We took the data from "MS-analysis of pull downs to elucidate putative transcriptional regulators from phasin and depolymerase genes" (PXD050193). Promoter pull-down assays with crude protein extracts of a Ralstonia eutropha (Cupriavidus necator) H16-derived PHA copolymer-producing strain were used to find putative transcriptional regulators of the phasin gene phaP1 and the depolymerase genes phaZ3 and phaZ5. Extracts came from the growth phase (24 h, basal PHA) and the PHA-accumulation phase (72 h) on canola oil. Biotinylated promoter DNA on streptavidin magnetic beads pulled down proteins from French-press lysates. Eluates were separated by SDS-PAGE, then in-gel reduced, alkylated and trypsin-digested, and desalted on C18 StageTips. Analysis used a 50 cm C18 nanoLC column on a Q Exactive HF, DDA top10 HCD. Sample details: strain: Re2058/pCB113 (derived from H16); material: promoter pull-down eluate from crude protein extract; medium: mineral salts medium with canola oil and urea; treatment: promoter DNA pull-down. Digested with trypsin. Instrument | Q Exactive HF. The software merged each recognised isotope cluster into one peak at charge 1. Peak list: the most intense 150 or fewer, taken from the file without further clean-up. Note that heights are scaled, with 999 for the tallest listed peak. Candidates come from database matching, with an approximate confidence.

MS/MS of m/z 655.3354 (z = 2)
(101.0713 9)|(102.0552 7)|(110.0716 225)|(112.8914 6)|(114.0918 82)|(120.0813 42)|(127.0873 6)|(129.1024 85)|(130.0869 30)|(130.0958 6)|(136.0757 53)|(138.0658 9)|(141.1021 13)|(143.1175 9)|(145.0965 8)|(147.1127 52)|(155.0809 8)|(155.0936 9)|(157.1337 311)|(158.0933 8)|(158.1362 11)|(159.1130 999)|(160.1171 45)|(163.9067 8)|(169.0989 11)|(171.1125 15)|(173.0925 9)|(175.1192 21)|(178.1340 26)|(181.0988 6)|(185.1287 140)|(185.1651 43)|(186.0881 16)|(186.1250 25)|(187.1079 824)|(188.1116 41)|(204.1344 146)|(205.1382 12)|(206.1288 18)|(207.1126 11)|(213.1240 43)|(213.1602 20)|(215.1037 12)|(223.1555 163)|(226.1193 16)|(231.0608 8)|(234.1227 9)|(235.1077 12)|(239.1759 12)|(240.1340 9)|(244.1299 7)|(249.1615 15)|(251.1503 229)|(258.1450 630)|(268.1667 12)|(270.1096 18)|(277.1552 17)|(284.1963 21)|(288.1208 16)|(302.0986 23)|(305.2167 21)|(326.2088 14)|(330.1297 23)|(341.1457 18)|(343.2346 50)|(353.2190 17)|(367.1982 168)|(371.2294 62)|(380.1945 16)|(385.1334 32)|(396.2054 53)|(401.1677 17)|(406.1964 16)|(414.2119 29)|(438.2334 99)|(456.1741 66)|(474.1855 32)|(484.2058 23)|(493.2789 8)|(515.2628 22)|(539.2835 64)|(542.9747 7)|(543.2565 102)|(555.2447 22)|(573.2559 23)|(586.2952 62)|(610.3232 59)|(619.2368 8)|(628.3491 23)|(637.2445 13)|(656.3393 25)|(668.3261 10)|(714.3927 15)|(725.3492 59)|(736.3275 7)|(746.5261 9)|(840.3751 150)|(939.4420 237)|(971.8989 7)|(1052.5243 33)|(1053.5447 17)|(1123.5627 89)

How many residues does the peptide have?
13 residues.

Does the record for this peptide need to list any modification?
None to report.

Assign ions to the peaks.
147.11 → y1+ +K
204.13 → y2+ +G
367.20 → y3+ +Y
438.23 → y4+ +A
539.28 → y5+ +T
610.32 → y6+ +A
725.35 → y7+ +D
840.38 → y8+ +D
939.44 → y9+ +V
1052.52 → y10+ +I
1123.56 → y11+ +A
187.11 → b2+ +SV
258.15 → b3+ +A
371.23 → b4+ +I
129.10 → y1-H2O+
130.09 → y1-NH3+
186.13 → y2-H2O+
169.10 → b2-H2O+
240.13 → b3-H2O+
353.22 → b4-H2O+
159.11 → a2+
343.23 → a4+
143.12 → int. VA-CO
145.10 → int. AT-CO
155.08 → int. AT-H2O
157.13 → int. AI-CO
171.11 → int. VA
173.09 → int. AT
185.13 → int. AI
185.17 → int. IV-CO
207.11 → int. AY-CO
213.16 → int. IV
215.10 → int. VD
226.12 → int. ATA-H2O
231.06 → int. DD
235.11 → int. AY
244.13 → int. ATA
270.11 → int. DAT-H2O
284.20 → int. VAI
288.12 → int. DAT
302.10 → int. DDA
330.13 → int. VDD
401.17 → int. VDDA
136.08 → Y immonium
158.14 → int. AI-CO isotope
160.12 → a2+ isotope
188.11 → b2+ isotope
205.14 → y2+ isotope

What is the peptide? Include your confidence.
* SVAIVDDATAYGK	secure, 99%

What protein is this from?
ABC-type transporter, periplasmic component: HAAT family (livK2, Q0K7B6), residues 190 to 202.

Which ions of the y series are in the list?
y1, y2, y3, y4, y5, y6, y7, y8, y9, y10 and y11.

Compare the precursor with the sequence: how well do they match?
The calculated value is m/z 655.3353, and the resulting error is +0.1 ppm.

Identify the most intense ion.
It is a2+ at m/z 159.1130: the first 2 residues (SV), charge 1+, minus CO.